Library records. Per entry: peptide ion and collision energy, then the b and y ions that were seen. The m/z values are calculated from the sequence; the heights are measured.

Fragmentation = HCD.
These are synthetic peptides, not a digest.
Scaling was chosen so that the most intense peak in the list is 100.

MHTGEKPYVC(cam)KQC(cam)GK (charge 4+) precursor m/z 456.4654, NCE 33
	147.113, 8.0% y1
	204.134, 13.0% y2
	246.615, 1.0% y4++
	261.127, 30.0% b7+++
	269.107, 100.0% b2
	310.663, 3.0% y5++
	364.165, 30.0% y3
	370.154, 12.0% b3
	380.516, 41.0% y9+++
	390.678, 20.0% y6++
	391.187, 7.0% b7++
	423.214, 2.0% y10+++
	427.176, 5.0% b4
	440.212, 22.0% y7++
	472.718, 3.0% b8++
	485.236, 6.0% y12+++
	492.223, 24.0% y4
	518.918, 24.0% y13+++
	521.744, 32.0% y8++
	522.253, 20.0% b9++
	556.218, 14.0% b5
	564.605, 19.0% y14+++
	570.270, 74.0% y9++
	620.318, 20.0% y5
	634.318, 8.0% y10++
	666.315, 3.0% b11++
	684.313, 4.0% b6
	698.839, 2.0% y11++
	727.350, 11.0% y12++
	777.874, 5.0% y13++
	780.349, 34.0% y6
	781.366, 11.0% b7
	879.418, 19.0% y7
	1042.481, 7.0% y8
	1043.498, 4.0% b9
	1139.534, 8.0% y9

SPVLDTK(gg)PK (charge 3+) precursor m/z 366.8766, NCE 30
	147.113, 20.0% y1
	185.092, 23.0% b2
	244.166, 100.0% y2
	284.160, 30.0% b3
	397.245, 12.0% b4
	486.303, 7.0% y3
	512.271, 12.0% b5
	587.351, 7.0% y4
	613.319, 5.0% b6
	702.378, 10.0% y5
	815.462, 7.0% y6

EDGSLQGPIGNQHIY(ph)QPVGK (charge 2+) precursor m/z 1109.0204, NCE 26
	204.134, 29.0% y2
	400.255, 100.0% y4
	528.314, 14.0% y5
	630.273, 18.0% b6
	687.294, 4.0% b7
	765.877, 5.0% y13++
	771.344, 25.0% y6
	794.388, 40.0% y14++
	884.428, 6.0% y7
	897.431, 12.0% b9
	909.396, 5.0% b16++
	914.959, 14.0% y16++
	958.475, 6.0% y17++
	986.986, 69.0% y18++
	1007.457, 17.0% b18++
	1021.487, 16.0% y8
	1263.588, 6.0% y10
	1320.610, 27.0% y11
	1530.746, 12.0% y13
	1587.768, 24.0% y14
	1817.785, 6.0% b16

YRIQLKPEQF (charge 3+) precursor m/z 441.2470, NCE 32
	166.086, 100.0% y1
	281.161, 5.1% b4++
	320.172, 51.3% b2
	401.750, 5.1% b6++
	433.256, 25.6% b3
	450.277, 35.9% b7++
	514.798, 20.5% b8++
	520.240, 5.1% y4
	561.314, 43.6% b4
	674.398, 48.7% b5
	802.493, 43.6% b6

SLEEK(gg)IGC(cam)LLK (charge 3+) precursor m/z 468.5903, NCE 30
	147.113, 18.0% y1
	201.123, 38.0% b2
	260.197, 14.0% y2
	330.166, 7.0% b3
	373.281, 7.0% y3
	459.209, 4.0% b4
	473.281, 11.0% y7++
	533.312, 9.0% y4
	537.802, 5.0% y8++
	590.333, 100.0% y5
	602.324, 4.0% y9++
	658.866, 3.0% y10++
	701.346, 6.0% b5
	703.417, 39.0% y6
	945.555, 6.0% y7

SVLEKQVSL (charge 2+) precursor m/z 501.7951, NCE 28
	132.102, 20.0% y1
	187.108, 67.0% b2
	219.134, 41.0% y2
	300.192, 11.0% b3
	318.202, 2.0% y3
	343.198, 4.0% b6++
	408.745, 24.0% y7++
	429.234, 6.0% b4
	436.248, 2.0% b8++
	446.261, 6.0% y4
	557.329, 5.0% b5
	574.356, 30.0% y5
	685.388, 43.0% b6
	703.398, 40.0% y6
	784.456, 27.0% b7
	816.483, 100.0% y7
	871.488, 11.0% b8

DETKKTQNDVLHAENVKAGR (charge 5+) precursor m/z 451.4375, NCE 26
	175.119, 22.2% y1
	216.140, 5.6% y4++
	232.140, 11.1% y2
	245.077, 50.0% b2
	303.178, 94.4% y3
	322.696, 5.6% y6++
	327.846, 38.9% y9+++
	365.540, 11.1% y10+++
	387.217, 11.1% y7++
	398.563, 27.8% y11+++
	422.735, 94.4% y8++
	431.272, 16.7% y4
	436.905, 33.3% y12+++
	474.920, 11.1% y13+++
	491.265, 100.0% y9++
	494.251, 11.1% b13+++
	530.749, 22.2% b9++
	537.265, 11.1% b14+++
	547.807, 11.1% y10++
	575.280, 27.8% b15+++
	580.283, 11.1% b10++
	593.987, 11.1% y16+++
	654.855, 16.7% y12++
	862.416, 5.6% b15++

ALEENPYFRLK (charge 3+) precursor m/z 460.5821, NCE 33
	147.113, 16.0% y1
	185.128, 31.0% b2
	260.197, 6.0% y2
	282.187, 1.0% y4++
	314.171, 2.0% b3
	363.719, 3.0% y5++
	412.245, 78.0% y6++
	416.298, 20.0% y3
	469.266, 20.0% y7++
	533.788, 6.0% y8++
	557.257, 2.0% b5
	563.366, 57.0% y4
	598.309, 19.0% y9++
	654.851, 4.0% y10++
	726.430, 35.0% y5
	823.482, 100.0% y6
	937.525, 20.0% y7
	1066.568, 6.0% y8
	1195.611, 1.0% y9

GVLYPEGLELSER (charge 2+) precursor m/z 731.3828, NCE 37
	157.097, 21.0% b2
	175.119, 10.0% y1
	270.181, 36.0% b3
	304.162, 1.0% y2
	391.194, 5.0% y3
	504.278, 12.0% y4
	515.264, 13.0% y9++
	596.796, 2.0% y10++
	633.320, 7.0% y5
	746.404, 3.0% y6
	803.426, 32.0% y7
	932.468, 18.0% y8
	1029.521, 100.0% y9
	1192.584, 11.0% y10
	1305.668, 2.0% y11

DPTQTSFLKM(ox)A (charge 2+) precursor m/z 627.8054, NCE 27
	213.087, 43.0% b2
	237.090, 100.0% y2
	314.135, 54.0% b3
	365.185, 81.0% y3
	442.193, 41.0% b4
	471.242, 4.0% y8++
	478.269, 31.0% y4
	521.766, 14.0% y9++
	543.241, 32.0% b5
	570.292, 40.0% y10++
	583.282, 20.0% b10++
	625.338, 28.0% y5
	630.273, 10.0% b6
	712.370, 46.0% y6
	777.341, 14.0% b7
	813.417, 75.0% y7
	890.425, 41.0% b8
	941.476, 24.0% y8
	1018.520, 17.0% b9
	1042.524, 24.0% y9

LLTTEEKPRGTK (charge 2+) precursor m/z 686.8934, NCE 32
	147.113, 4.0% y1
	227.175, 40.0% b2
	305.182, 4.0% y3
	328.223, 11.0% b3
	408.240, 3.0% y7++
	461.283, 2.0% y4
	472.762, 4.0% y8++
	523.285, 23.0% y9++
	558.336, 50.0% y5
	573.809, 100.0% y10++
	613.841, 7.0% b11++
	630.351, 35.0% y11++
	686.431, 42.0% y6
	815.473, 28.0% y7
	944.516, 24.0% y8
	1045.564, 36.0% y9
	1146.611, 57.0% y10
	1259.695, 2.0% y11

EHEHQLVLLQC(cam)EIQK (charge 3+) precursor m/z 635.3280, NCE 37
	147.113, 32.0% y1
	267.109, 32.0% b2
	275.171, 29.0% y2
	331.138, 100.0% b5++
	387.680, 89.0% b6++
	388.255, 37.0% y3
	396.151, 31.0% b3
	437.214, 59.0% b7++
	493.756, 10.0% b8++
	517.298, 21.0% y4
	533.210, 44.0% b4
	661.269, 91.0% b5
	677.329, 79.0% y5
	774.353, 92.0% b6
	805.387, 51.0% y6
	873.421, 76.0% b7
	918.471, 62.0% y7
	986.505, 22.0% b8
	1031.555, 47.0% y8